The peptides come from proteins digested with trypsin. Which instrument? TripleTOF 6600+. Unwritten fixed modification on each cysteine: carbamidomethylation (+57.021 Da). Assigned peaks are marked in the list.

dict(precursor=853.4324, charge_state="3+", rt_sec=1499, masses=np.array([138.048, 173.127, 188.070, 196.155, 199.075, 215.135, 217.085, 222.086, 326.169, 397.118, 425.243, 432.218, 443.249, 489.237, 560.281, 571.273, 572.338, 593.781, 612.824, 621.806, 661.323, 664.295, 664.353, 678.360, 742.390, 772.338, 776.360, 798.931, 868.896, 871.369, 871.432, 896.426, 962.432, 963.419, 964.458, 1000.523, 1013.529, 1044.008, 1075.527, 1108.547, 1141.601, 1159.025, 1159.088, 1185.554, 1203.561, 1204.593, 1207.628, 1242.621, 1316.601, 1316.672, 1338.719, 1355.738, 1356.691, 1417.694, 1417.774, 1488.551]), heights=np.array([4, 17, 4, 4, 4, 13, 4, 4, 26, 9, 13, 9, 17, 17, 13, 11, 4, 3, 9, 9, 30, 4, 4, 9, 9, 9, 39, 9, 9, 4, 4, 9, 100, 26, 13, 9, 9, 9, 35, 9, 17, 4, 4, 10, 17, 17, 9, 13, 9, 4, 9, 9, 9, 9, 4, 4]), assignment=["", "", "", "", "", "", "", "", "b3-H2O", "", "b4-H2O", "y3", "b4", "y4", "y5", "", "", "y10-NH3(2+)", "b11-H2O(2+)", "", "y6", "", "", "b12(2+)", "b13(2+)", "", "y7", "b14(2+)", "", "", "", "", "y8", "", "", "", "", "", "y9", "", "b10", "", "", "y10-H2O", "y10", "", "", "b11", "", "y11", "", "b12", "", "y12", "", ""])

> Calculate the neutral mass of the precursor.
It comes to 2557.275 Da, via (m/z − 1.00728) × 3.

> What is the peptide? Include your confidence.
EITVDNNKQVTLQIWDTAGQER 0.99

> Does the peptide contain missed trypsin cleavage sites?
The peptide has 1, after K8.